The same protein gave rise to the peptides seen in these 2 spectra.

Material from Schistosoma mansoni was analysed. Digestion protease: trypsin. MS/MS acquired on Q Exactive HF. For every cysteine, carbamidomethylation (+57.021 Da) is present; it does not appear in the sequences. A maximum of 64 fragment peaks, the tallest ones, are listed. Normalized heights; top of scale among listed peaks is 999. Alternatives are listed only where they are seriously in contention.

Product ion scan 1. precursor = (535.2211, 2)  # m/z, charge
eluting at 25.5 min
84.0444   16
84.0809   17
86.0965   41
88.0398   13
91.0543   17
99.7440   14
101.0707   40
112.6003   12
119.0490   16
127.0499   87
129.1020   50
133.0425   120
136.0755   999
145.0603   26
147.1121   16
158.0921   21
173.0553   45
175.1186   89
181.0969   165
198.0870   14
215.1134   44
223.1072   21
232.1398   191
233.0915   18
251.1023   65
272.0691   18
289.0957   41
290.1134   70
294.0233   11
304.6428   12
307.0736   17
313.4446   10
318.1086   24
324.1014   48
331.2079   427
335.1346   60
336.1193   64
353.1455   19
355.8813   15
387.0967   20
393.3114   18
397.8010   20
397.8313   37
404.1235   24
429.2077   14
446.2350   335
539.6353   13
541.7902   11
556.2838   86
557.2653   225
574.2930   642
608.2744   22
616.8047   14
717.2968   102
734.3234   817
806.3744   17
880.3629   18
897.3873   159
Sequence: GDYCQDVGR - high
Peak annotations:
84.0444   16 = immonium Q-NH3
84.0809   17 = ?
86.0965   41 = ?
88.0398   13 = immonium D
91.0543   17 = ?
99.7440   14 = ?
101.0707   40 = immonium Q
112.6003   12 = ?
119.0490   16 = ?
127.0499   87 = ?
129.1020   50 = ?
133.0425   120 = immonium C(cam)
136.0755   999 = immonium Y
145.0603   26 = a2
147.1121   16 = ?
158.0921   21 = y1-NH3
173.0553   45 = b2
175.1186   89 = y1
181.0969   165 = ?
198.0870   14 = ?
215.1134   44 = y2-NH3
223.1072   21 = ?
232.1398   191 = y2
233.0915   18 = ?
251.1023   65 = ?
272.0691   18 = ?
289.0957   41 = int CQ
290.1134   70 = ?
294.0233   11 = ?
304.6428   12 = ?
307.0736   17 = ?
313.4446   10 = ?
318.1086   24 = b3-H2O
324.1014   48 = int YC
331.2079   427 = y3
335.1346   60 = ?
336.1193   64 = b3
353.1455   19 = ?
355.8813   15 = ?
387.0967   20 = ?
393.3114   18 = ?
397.8010   20 = ?
397.8313   37 = ?
404.1235   24 = int CQD
429.2077   14 = y4-NH3
446.2350   335 = y4
539.6353   13 = ?
541.7902   11 = ?
556.2838   86 = y5-H2O
557.2653   225 = y5-NH3
574.2930   642 = y5
608.2744   22 = ?
616.8047   14 = ?
717.2968   102 = y6-NH3
734.3234   817 = y6
806.3744   17 = ?
880.3629   18 = y7-NH3
897.3873   159 = y7

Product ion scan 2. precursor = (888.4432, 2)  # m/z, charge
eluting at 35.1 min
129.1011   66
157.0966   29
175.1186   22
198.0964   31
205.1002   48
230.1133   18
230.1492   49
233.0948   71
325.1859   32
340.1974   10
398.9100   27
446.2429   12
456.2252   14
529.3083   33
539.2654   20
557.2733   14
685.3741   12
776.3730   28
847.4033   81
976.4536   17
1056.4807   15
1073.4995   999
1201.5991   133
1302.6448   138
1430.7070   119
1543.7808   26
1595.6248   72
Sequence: TMLGATKPEASCPGSIR - high
Peak annotations:
129.1011   66 = ?
157.0966   29 = ?
175.1186   22 = y1
198.0964   31 = ?
205.1002   48 = a2
230.1133   18 = int GAT
230.1492   49 = int TK
233.0948   71 = b2
325.1859   32 = ?
340.1974   10 = ?
398.9100   27 = ?
446.2429   12 = ?
456.2252   14 = b5-H2O
529.3083   33 = y5
539.2654   20 = ?
557.2733   14 = b6-H2O
685.3741   12 = b7-H2O
776.3730   28 = y7
847.4033   81 = y8
976.4536   17 = y9
1056.4807   15 = y10-NH3
1073.4995   999 = y10
1201.5991   133 = y11
1302.6448   138 = y12
1430.7070   119 = y14
1543.7808   26 = y15
1595.6248   72 = ?

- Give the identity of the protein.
  Nucleoside diphosphate kinase (Smp_092750, A0A3Q0KJ78).

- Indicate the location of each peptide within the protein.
  TMLGATKPEASCPGSIR (80-96), GDYCQDVGR (97-105).

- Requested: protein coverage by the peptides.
  Out of 143 residues, 26; that is 18%.